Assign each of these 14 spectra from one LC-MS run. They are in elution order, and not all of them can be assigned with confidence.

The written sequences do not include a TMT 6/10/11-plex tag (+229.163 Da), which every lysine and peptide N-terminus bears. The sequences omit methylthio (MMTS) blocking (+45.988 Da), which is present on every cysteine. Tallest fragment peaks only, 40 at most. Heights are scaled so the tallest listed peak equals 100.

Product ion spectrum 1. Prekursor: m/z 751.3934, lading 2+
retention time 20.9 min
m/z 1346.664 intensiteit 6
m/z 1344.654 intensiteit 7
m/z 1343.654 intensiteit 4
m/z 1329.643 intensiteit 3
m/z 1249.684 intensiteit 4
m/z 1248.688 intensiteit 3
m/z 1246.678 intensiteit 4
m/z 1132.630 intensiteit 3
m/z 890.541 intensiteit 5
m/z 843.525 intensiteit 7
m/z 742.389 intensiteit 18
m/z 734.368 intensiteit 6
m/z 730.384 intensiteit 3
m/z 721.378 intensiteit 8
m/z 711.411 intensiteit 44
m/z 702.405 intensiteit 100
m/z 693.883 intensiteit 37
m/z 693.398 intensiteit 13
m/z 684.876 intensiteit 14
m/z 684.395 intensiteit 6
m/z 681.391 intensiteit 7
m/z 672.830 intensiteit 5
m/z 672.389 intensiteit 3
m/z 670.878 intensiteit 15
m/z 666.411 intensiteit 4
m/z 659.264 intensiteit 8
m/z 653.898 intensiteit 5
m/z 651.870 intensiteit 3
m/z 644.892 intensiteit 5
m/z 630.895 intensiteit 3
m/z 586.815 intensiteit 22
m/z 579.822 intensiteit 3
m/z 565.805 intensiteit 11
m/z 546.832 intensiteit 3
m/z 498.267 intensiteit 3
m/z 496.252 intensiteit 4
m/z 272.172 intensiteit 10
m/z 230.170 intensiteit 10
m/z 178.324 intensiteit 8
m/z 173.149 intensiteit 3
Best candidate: Y(ph)GEKRPVD (0.90)
Bond coverage: 3 of 7
Protein match: Ubiquitin-conjugating enzyme E2 L3 (Ube2l3, P68037)
Order taken from the database: Y1-E3, K4-R5, P6-V7
Annotation: 230.17 [whole tag], 586.82 [b5++], 659.26 [b3], 684.88 [b7++], 702.41 [prec-H3PO4++], 742.39 [prec-H2O++], 843.53 [y5]

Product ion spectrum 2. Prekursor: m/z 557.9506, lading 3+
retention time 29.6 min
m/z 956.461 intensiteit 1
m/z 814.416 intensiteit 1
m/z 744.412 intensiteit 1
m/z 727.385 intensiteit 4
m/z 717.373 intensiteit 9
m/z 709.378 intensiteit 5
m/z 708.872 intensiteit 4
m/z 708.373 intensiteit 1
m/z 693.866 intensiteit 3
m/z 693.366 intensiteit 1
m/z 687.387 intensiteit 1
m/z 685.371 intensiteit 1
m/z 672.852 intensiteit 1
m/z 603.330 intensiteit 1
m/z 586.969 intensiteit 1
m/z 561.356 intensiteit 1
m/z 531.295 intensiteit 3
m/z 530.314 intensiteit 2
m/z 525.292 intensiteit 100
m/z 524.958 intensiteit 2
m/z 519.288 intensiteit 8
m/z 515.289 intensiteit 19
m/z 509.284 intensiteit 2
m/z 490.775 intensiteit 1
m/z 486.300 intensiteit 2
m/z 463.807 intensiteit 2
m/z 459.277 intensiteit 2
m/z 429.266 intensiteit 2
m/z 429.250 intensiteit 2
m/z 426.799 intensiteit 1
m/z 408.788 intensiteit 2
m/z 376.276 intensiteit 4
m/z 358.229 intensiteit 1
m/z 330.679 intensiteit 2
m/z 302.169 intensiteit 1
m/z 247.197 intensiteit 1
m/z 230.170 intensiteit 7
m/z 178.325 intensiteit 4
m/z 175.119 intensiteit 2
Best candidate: TSGGAGGLGSLRSS(ph)R (0.30) / TSGGAGGLGSLRS(ph)SR (0.30) / TSGGAGGLGS(ph)LRSSR (0.30)
Localization is not certain.
Protein match: Desmin (Des, P31001)
Annotation for the leading candidate: 175.12 [y1], 230.17 [whole tag], 429.25 [y8-H3PO4++], 525.29 [prec-H3PO4+++], 603.33 [b5], 687.39 [y6-H3PO4], 717.37 [b7], 744.41 [y7-H3PO4]

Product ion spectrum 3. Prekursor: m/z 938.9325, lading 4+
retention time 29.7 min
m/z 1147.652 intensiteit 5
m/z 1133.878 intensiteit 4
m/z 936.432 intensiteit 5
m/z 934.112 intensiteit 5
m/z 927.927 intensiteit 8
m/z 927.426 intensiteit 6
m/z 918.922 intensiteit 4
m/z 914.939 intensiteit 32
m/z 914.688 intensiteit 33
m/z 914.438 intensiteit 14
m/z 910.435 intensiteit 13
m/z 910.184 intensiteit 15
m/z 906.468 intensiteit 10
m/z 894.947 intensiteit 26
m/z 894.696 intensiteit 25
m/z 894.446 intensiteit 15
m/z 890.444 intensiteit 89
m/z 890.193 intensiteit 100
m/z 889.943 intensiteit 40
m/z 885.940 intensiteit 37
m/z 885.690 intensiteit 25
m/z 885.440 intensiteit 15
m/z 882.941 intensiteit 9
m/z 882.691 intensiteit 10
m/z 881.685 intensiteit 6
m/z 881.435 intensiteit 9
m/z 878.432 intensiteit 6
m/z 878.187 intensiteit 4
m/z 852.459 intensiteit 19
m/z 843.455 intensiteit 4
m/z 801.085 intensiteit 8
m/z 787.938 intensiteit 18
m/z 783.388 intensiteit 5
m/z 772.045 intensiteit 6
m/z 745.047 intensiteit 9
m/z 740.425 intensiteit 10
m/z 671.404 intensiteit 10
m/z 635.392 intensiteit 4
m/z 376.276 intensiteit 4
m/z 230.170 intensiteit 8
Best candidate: GLRDS(ph)PSSSEDREEDEPS(ph)SRPVTSQTASK (0.10) / GLRDS(ph)PS(ph)SSEDREEDEPSSRPVTSQTASK (0.10) / GLRDS(ph)PSS(ph)SEDREEDEPSSRPVTSQTASK (0.10) / GLRDS(ph)PSSS(ph)EDREEDEPSSRPVTSQTASK (0.10) / other (0.60)
Localization is not certain.
Annotation for the leading candidate: 230.17 [whole tag], 376.28 [y1], 635.39 [y4], 671.40 [b4], 740.43 [b5-H3PO4], 843.46 [y14-H3PO4++], 914.44 [prec-H3PO4++++], 914.69 [prec-H3PO4++++ isotope], 914.94 [prec-H3PO4++++ 2nd isotope], 936.43 [b15-H3PO4++], 1147.65 [y9]

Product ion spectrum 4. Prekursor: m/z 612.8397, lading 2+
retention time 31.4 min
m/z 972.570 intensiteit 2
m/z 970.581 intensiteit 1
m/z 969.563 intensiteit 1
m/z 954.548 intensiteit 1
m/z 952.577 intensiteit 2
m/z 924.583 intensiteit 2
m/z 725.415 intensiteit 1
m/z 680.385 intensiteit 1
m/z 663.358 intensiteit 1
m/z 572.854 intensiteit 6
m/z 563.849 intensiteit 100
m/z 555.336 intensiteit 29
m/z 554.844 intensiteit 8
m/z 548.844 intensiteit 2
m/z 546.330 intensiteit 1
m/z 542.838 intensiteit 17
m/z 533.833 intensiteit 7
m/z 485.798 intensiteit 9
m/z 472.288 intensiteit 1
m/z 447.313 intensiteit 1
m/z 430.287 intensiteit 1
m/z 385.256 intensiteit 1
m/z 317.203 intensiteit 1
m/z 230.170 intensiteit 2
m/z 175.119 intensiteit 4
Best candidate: SLS(ph)RSPIR (0.85) / SLSRS(ph)PIR (0.15)
Localization is not certain.
Bond coverage: 5 of 7
Protein match: Titin (Ttn, A2ASS6)
Order taken from the database: S3-R4, P6-I7
Annotation for the leading candidate: 175.12 [y1], 230.17 [whole tag], 317.20 [b1], 385.26 [y3], 430.29 [b2], 472.29 [y4], 563.85 [prec-H3PO4++], 952.58 [b7-H3PO4]

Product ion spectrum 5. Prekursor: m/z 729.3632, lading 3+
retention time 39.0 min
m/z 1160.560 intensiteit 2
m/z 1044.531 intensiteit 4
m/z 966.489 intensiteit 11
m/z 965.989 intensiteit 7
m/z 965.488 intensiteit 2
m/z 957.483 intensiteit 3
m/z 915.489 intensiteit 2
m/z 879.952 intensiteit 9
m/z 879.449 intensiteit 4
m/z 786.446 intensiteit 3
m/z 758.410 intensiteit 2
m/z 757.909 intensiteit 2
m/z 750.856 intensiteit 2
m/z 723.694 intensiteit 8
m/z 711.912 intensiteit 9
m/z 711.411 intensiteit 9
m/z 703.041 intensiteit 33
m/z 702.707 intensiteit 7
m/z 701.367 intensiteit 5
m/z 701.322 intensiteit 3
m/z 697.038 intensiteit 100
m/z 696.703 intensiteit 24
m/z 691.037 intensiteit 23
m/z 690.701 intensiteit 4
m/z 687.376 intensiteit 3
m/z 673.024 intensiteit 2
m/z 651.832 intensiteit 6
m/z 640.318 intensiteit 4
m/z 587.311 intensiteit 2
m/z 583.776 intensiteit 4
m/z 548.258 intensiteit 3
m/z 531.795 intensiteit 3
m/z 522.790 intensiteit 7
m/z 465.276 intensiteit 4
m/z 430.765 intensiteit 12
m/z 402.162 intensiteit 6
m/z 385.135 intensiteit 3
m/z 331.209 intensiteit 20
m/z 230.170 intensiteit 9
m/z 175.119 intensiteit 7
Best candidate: TKGDS(ph)DEEVIQDGVR (0.95)
Bond coverage: 7 of 14
Order taken from the database: T1-D4, S5-D6, I10-D12, G13-V14
Annotation: 175.12 [y1], 230.17 [whole tag], 331.21 [y3], 430.77 [b4++], 465.28 [b5-H3PO4++], 522.79 [b6-H3PO4++], 587.31 [b7-H3PO4++], 651.83 [b8-H3PO4++], 687.38 [y6], 696.70 [prec-H3PO4+++], 701.37 [b9-H3PO4++], 757.91 [b10-H3PO4++], 758.41 [b10-H3PO4++ isotope], 786.45 [y7], 879.45 [b12-H3PO4++], 915.49 [y8], 1044.53 [y9]

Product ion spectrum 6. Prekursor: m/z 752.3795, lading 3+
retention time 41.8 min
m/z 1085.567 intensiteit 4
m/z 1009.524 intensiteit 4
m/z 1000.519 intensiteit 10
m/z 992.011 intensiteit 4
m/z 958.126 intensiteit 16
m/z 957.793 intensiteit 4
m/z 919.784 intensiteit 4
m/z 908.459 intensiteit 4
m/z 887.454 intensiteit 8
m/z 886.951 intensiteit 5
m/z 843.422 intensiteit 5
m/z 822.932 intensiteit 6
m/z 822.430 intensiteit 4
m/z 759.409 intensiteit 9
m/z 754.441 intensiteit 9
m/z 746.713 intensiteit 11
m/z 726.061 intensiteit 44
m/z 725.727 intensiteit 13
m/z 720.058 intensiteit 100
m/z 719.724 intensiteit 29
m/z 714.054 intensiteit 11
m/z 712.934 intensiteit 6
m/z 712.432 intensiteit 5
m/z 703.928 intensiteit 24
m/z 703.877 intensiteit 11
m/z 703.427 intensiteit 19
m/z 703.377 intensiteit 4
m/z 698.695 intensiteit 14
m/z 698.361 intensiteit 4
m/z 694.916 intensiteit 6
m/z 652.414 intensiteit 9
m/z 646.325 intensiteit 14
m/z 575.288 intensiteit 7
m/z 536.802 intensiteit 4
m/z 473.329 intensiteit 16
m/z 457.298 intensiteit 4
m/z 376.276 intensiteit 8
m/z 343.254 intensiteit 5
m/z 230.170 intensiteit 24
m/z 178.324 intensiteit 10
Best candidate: LNLQEEEGSTRS(ph)EPK (0.40) / LNLQEEEGS(ph)TRSEPK (0.35) / LNLQEEEGST(ph)RSEPK (0.15)
Localization is not certain.
Protein match: Ankyrin-3 (Ank3, G5E8K5)
Annotation for the leading candidate: 230.17 [whole tag], 343.25 [b1], 376.28 [y1], 457.30 [b2], 473.33 [y2], 536.80 [y8-H3PO4++], 719.72 [prec-H3PO4+++], 746.71 [prec-NH3+++], 1085.57 [b7]

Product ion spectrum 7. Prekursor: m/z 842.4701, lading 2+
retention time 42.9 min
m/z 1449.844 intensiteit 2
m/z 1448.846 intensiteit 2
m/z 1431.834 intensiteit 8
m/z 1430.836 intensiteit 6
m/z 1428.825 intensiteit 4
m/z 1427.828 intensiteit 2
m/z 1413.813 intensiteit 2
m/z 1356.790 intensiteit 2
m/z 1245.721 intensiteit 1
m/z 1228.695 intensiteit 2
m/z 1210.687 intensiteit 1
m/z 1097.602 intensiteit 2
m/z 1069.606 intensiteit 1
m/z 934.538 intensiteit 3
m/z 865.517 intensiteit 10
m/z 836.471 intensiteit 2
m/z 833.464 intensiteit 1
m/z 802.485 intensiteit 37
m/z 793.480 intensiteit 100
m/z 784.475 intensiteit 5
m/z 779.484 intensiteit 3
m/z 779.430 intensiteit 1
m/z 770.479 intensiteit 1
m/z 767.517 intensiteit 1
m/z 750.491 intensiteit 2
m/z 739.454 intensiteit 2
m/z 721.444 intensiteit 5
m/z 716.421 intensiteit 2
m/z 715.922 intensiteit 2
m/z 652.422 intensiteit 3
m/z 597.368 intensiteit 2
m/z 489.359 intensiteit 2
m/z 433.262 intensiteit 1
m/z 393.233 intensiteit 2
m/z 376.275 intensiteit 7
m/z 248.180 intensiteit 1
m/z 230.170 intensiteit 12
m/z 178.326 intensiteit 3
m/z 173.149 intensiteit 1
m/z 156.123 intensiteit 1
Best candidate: YKDS(ph)YLK (0.99)
Bond coverage: 6 of 6
Protein match: Nebulin (Neb, A0A571BF58)
Order taken from the database: none
Annotation: 230.17 [whole tag], 376.28 [y1], 393.23 [b1], 489.36 [y2], 597.37 [y6-H3PO4++], 652.42 [y3], 721.44 [y4-H3PO4], 750.49 [b2], 793.48 [prec-H3PO4++], 833.46 [prec-H2O++], 836.47 [y5-H3PO4], 865.52 [b3], 934.54 [b4-H3PO4], 1097.60 [b5-H3PO4], 1210.69 [b6-H3PO4]

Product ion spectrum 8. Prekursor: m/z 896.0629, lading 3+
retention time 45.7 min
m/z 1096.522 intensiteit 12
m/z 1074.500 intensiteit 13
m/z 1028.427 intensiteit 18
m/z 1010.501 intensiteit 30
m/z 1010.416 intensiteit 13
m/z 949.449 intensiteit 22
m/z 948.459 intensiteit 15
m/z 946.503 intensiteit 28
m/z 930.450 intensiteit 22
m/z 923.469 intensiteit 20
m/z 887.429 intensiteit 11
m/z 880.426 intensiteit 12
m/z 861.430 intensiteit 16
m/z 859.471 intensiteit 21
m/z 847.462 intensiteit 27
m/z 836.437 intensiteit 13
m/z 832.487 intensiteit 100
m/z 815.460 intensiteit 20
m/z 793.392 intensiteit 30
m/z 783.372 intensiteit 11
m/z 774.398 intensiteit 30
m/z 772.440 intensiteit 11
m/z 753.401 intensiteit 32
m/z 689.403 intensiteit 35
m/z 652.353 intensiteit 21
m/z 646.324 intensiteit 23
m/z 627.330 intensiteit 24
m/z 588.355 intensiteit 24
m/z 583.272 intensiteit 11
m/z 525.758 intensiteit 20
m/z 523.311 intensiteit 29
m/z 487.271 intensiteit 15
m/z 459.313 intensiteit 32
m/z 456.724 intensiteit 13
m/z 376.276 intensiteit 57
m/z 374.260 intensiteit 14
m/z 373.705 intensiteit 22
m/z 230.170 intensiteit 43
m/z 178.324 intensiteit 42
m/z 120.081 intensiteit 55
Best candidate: QEAS(ph)FSSFSSSSASSM(ox)TEM(ox)K (0.85) / other (0.15)
Bond coverage: 6 of 19
Protein match: Titin (Ttn, A2ASS6)
Order taken from the database: Q1-E2, A3-A13, S14-M16
Annotation: 120.08 [imm(F)], 230.17 [whole tag], 376.28 [y1], 459.31 [y2-CH4SO], 487.27 [b2], 523.31 [y2], 588.36 [y3-CH4SO], 627.33 [b4-H3PO4], 652.35 [y3], 689.40 [y4-CH4SO], 753.40 [y4], 774.40 [b5-H3PO4], 836.44 [y5-CH4SO], 861.43 [b6-H3PO4], 923.47 [y6-CH4SO], 948.46 [b7-H3PO4], 1010.50 [y7-CH4SO], 1028.43 [b7-H2O], 1074.50 [y7]

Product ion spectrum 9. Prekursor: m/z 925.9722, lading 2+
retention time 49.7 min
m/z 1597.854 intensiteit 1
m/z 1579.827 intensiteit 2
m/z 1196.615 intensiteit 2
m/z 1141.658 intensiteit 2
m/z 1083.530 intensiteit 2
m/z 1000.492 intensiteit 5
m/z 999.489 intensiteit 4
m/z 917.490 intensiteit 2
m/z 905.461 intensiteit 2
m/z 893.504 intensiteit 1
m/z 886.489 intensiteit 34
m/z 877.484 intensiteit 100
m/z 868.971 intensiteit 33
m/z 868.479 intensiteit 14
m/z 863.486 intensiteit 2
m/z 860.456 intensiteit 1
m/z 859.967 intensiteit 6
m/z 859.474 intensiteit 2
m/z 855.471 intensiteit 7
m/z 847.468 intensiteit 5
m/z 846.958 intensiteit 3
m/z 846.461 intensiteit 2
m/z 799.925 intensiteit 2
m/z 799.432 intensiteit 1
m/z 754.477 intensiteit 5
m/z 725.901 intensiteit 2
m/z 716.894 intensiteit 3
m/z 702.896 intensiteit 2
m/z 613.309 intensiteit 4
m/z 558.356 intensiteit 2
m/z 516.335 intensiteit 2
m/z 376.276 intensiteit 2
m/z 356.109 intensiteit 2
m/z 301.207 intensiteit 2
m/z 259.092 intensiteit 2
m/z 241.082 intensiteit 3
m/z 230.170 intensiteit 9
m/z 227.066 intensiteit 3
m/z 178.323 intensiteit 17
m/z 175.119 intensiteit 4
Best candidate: ATRLT(ph)TGVEYQFR (0.85) / other (0.15)
Bond coverage: 5 of 12
Protein match: Titin (Ttn, A2ASS6)
Order taken from the database: T2-R3, L4-T5, T6-E9, Y10-F12
Annotation: 175.12 [y1], 230.17 [whole tag], 301.21 [b1], 558.36 [b3], 613.31 [y4], 754.48 [b5-H3PO4], 999.49 [y8]

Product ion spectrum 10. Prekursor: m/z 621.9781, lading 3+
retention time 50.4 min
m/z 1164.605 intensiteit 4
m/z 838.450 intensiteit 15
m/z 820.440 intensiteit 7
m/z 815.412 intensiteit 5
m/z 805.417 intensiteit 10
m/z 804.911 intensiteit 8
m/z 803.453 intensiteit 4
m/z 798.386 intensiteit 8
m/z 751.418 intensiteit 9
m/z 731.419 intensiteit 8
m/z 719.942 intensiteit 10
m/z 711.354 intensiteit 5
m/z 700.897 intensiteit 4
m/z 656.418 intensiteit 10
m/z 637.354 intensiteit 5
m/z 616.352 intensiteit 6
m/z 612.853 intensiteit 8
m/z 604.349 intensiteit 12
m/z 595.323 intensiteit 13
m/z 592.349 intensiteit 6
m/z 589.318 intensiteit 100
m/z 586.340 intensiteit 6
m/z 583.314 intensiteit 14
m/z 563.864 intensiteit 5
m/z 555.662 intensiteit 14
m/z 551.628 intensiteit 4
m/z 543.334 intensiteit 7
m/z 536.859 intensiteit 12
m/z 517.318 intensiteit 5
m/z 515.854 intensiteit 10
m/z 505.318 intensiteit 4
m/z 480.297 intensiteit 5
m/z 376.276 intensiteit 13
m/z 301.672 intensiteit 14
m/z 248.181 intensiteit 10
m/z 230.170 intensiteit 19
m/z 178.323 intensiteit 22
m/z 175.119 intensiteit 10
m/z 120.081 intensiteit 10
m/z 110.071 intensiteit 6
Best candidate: SSLSFSLSGS(ph)PSSRR (0.85) / SSLSFSLS(ph)GSPSSRR (0.10)
Localization is not certain.
Bond coverage: 6 of 14
Protein match: Unconventional myosin-XVIIIa (Myo18a, A0A4Y5WWJ7)
Order taken from the database: S1-L3, L7-S10, P11-R14
Annotation for the leading candidate: 120.08 [imm(F)], 175.12 [y1], 230.17 [whole tag], 301.67 [y5++], 517.32 [b3], 586.34 [b4-H2O], 589.32 [prec-H3PO4+++], 604.35 [b4], 751.42 [b5], 815.41 [y8-H3PO4], 820.44 [b6-H2O], 838.45 [b6], 1164.61 [b10-H3PO4]

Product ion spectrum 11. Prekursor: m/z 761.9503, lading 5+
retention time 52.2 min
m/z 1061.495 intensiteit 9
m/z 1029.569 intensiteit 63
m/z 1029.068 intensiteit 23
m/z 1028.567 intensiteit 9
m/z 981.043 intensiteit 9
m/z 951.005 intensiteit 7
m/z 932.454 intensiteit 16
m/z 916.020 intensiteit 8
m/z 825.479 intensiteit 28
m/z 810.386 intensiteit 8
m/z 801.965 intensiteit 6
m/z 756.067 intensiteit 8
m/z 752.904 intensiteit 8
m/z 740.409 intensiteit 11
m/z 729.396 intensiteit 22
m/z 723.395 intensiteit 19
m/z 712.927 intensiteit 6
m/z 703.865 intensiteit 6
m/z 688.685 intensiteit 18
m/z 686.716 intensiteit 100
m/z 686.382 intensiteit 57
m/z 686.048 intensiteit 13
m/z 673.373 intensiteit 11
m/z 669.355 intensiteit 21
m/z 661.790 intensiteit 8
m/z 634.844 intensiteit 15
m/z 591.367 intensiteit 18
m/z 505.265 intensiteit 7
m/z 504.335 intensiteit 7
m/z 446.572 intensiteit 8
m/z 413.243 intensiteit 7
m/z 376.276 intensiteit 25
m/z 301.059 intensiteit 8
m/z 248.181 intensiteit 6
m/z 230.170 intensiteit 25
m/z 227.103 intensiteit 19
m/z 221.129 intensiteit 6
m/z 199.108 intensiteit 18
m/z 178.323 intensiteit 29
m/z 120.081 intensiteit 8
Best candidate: LSENSGDENM(ox)SDVTFDSLPSS(ph)PSSATPHSQK (0.85) / other (0.15)
Bond coverage: 9 of 30
Protein match: Eukaryotic elongation factor 2 kinase (Eef2k, O08796)
Order taken from the database: L1-N4, S5-D7, N9-L18, P19-S21, P22-T26, P27-H28
Annotation: 120.08 [imm(F)], 230.17 [whole tag], 376.28 [y1], 413.24 [y5++], 504.34 [y2], 591.37 [y3], 634.84 [y10++], 669.36 [y11-H3PO4++], 673.37 [b4], 810.39 [y13++], 825.48 [y5], 932.45 [b7], 1061.50 [b8]

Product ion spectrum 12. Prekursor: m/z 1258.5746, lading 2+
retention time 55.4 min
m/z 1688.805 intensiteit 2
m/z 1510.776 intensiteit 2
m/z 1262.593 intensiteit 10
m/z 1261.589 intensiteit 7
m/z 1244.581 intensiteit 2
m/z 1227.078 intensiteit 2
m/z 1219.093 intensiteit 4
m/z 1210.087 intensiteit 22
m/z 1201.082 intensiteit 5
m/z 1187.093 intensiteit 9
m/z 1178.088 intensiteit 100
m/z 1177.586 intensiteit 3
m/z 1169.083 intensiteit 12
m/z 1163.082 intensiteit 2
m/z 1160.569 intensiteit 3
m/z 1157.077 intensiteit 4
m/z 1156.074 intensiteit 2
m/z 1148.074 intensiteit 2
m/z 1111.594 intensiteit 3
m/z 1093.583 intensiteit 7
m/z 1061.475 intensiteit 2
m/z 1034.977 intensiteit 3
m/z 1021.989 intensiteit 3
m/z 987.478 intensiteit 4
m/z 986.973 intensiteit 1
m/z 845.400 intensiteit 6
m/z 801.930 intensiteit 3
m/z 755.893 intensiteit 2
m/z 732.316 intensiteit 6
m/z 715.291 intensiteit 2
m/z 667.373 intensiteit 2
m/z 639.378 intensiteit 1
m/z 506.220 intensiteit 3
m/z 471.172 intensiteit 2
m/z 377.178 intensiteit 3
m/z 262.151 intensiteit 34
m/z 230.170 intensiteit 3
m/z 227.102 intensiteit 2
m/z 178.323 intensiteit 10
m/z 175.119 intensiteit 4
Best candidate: M(ox)S(ph)REPTLDSISELPEEDSR (0.75) / M(ox)SREPT(ph)LDSISELPEEDSR (0.25)
Localization is not certain.
Protein match: Obscurin (Obscn, A2AAJ9)
Annotation for the leading candidate: 175.12 [y1], 230.17 [whole tag], 262.15 [y2], 377.18 [y3], 471.17 [PEED internal], 506.22 [y4], 715.29 [y6-NH3], 732.32 [y6], 845.40 [y7], 986.97 [y17++], 1061.48 [y9], 1261.59 [y11], 1262.59 [y11 isotope]

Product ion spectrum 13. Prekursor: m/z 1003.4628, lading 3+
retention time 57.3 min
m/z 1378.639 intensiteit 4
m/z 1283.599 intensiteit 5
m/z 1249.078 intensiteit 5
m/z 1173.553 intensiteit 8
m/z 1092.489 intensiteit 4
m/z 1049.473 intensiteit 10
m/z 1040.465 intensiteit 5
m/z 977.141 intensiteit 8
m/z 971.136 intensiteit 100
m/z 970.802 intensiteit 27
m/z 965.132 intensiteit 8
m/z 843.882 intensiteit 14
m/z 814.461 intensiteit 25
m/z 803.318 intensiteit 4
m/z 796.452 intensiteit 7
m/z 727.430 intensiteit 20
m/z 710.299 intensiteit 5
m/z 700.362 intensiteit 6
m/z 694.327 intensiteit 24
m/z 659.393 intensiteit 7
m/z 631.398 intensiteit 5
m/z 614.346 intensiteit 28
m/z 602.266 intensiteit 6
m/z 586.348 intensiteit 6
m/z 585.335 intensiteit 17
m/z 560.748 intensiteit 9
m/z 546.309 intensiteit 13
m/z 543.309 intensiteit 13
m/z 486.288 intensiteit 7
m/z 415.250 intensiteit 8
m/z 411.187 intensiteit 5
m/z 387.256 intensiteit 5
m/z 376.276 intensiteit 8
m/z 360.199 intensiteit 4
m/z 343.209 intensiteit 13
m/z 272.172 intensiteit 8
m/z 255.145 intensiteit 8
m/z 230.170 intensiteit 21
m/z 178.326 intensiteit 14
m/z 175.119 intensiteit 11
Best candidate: NAAGAISPPSEPSDAIT(ph)CRDDLEAPR (0.98)
Bond coverage: 12 of 25
Protein match: Titin (Ttn, A2ASS6)
Order taken from the database: N1-A2, P8-T17, C18-D20, L22-E23
Annotation: 175.12 [y1], 230.17 [whole tag], 255.15 [y2-NH3], 272.17 [y2], 343.21 [y3], 387.26 [a2], 411.19 [PPSE internal], 415.25 [b2], 486.29 [b3], 543.31 [b4], 560.75 [y9++], 585.34 [y5], 586.35 [a5], 602.27 [y10-H3PO4++], 614.35 [b5], 694.33 [y12-H3PO4++], 700.36 [y6], 727.43 [b6], 796.45 [b7-H2O], 814.46 [b7], 843.88 [y15-H3PO4++], 970.80 [prec-H3PO4+++], 1092.49 [y20-H3PO4++]

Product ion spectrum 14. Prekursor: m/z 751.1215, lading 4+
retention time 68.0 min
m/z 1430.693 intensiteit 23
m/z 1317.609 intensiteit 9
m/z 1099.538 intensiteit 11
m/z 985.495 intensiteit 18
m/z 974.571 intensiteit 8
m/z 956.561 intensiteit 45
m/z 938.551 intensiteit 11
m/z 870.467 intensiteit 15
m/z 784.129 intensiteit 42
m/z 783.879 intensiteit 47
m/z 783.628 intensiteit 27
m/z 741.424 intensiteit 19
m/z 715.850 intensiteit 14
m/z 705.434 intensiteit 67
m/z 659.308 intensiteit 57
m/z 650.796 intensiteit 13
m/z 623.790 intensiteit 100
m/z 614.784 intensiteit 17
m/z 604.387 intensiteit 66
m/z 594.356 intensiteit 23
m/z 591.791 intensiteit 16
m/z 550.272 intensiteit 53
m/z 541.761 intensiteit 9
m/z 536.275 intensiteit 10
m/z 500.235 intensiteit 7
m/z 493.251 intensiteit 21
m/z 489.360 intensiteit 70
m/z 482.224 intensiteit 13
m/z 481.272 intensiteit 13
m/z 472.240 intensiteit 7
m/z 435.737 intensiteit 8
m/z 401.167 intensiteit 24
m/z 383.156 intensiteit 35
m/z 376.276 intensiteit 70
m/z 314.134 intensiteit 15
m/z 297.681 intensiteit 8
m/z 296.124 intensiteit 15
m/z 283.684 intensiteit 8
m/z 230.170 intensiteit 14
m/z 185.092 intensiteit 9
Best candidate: HNLFEDNM(ox)ALPSESVS(ph)SLTDLK (0.40) / HNLFEDNM(ox)ALPSESVSS(ph)LTDLK (0.35) / HNLFEDNM(ox)ALPSES(ph)VSSLTDLK (0.10) / HNLFEDNM(ox)ALPS(ph)ESVSSLTDLK (0.10)
Localization is not certain.
Protein match: Protein Niban 1 (Niban1, Q3UW53)
Annotation for the leading candidate: 185.09 [PS internal], 230.17 [whole tag], 296.12 [PSE-H2O internal], 297.68 [b3++], 314.13 [PSE internal], 376.28 [y1], 401.17 [PSES internal], 435.74 [b5++], 481.27 [b2], 489.36 [y2], 493.25 [b6++], 500.24 [PSESV internal], 541.76 [b7-NH3++], 550.27 [b7++], 594.36 [b3], 604.39 [y3], 614.78 [b8-H2O++], 623.79 [b8++], 650.80 [b9-NH3++], 659.31 [b9++], 705.43 [y4], 715.85 [b10++], 741.42 [b4], 870.47 [b5], 974.57 [y7-H3PO4], 985.50 [b6], 1099.54 [b7], 1317.61 [b9], 1430.69 [b10]

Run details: The sample derives from Mus musculus. Tissue proteins extracted, trypsin digested, TMT 10-plex labeled and pooled; acetyl-lysine immunoaffinity enrichment, then TiO2 phosphopeptide enrichment of flow-through; 2D nanoLC-MS/MS on Dionex UltiMate 3000 with Orbitrap Fusion Lumos, MS2 quantification. The sample: strain: C57BL/6J; material: quadriceps muscle; extract: TiO2 phosphopeptide enrichment (acetyl-lysine flow-through); sex: male; mixed groups: young, aged, aged + Corylin, pooled reference. Proteolysis: trypsin. Acquired on Orbitrap Fusion Lumos.